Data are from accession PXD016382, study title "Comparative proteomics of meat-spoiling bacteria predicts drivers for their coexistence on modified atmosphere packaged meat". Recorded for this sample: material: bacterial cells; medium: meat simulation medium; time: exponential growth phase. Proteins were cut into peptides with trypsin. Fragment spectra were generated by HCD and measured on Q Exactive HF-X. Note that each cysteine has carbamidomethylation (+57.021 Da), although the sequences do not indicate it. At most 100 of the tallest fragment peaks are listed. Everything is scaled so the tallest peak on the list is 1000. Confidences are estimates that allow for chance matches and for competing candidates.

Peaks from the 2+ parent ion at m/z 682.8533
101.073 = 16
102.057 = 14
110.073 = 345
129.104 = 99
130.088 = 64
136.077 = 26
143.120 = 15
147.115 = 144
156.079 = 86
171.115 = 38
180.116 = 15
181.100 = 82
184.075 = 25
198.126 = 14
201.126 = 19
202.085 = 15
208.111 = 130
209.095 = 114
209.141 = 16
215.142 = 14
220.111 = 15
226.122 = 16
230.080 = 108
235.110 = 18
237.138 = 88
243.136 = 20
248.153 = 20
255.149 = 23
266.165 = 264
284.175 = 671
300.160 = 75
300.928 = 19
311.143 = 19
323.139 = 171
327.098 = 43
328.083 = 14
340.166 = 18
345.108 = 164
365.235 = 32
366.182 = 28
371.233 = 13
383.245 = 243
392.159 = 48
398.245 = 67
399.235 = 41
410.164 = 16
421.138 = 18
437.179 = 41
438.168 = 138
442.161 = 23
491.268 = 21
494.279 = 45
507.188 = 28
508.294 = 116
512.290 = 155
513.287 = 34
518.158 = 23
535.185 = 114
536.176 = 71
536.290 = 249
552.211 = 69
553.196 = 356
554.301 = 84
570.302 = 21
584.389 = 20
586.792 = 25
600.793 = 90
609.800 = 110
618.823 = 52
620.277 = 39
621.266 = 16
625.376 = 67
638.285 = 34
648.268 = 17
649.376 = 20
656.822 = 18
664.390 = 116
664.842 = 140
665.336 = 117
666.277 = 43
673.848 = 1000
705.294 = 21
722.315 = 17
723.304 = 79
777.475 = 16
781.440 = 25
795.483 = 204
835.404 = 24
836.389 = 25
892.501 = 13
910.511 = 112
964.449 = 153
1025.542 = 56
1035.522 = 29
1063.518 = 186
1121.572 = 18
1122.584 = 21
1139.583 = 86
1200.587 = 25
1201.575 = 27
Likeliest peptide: QPNDDIGLEVHK
Match confidence: confident
Mods: none
Molecular formula: C58H93N17O21
Calculated monoisotopic mass: 1363.6732 Da
Mass error: +13.8 ppm
Source protein: Cupin type-2 domain-containing protein (BN424_mp0067, A0A1Z5AYQ9)
Location: 45-56
Observed mass: 1363.692 Da
Peptide ends: one end was not made by the enzyme
Order taken from the database: I6-G7
Ions assigned: y(1)+ = 147.12; y(2)+ = 284.18; y(3)+ = 383.25; y(4)+ = 512.29; y(5)+ = 625.38; y(7)+ = 795.48; y(7)++ = 398.25; y(8)+ = 910.51; y(9)+ = 1025.54; y(10)+ = 1139.58; y(11)++ = 618.82; b(2)+ = 226.12; b(3)+ = 340.17; b(11)++ = 609.80; y(1)-H2O+ = 129.10; y(1)-NH3+ = 130.09; y(2)-H2O+ = 266.17; y(3)-H2O+ = 365.24; y(4)-H2O+ = 494.28; y(6)-H2O+ = 664.39; y(7)-H2O+ = 777.48; y(8)-H2O+ = 892.50; y(10)-H2O+ = 1121.57; b(2)-H2O+ = 208.11; b(2)-NH3+ = 209.10; b(3)-NH3+ = 323.14; b(4)-H2O+ = 437.18; b(4)-NH3+ = 438.17; b(5)-H2O+ = 552.21; b(5)-NH3+ = 553.20; b(6)-NH3+ = 666.28; b(7)-H2O+ = 722.32; b(7)-NH3+ = 723.30; b(8)-H2O+ = 835.40; b(8)-NH3+ = 836.39; b(9)-H2O+ = 964.45; b(10)-H2O+ = 1063.52; b(11)-H2O+ = 1200.59; b(11)-NH3+ = 1201.58; b(11)-H2O++ = 600.79; a(1)+ = 101.07; a(2)+ = 198.13; precursor-H2O++ = 673.85; internal IG-CO = 143.12; internal IG = 171.12; internal ND-CO = 202.09; internal VH-CO = 209.14; internal LE-CO = 215.14; internal ND = 230.08; internal VH = 237.14; internal LE = 243.14; internal GLE = 300.16; internal NDD = 345.11; internal EVH = 366.18; internal PNDD = 442.16; imm E = 102.06; imm H = 110.07; y(10)-H2O+ isotope = 1122.58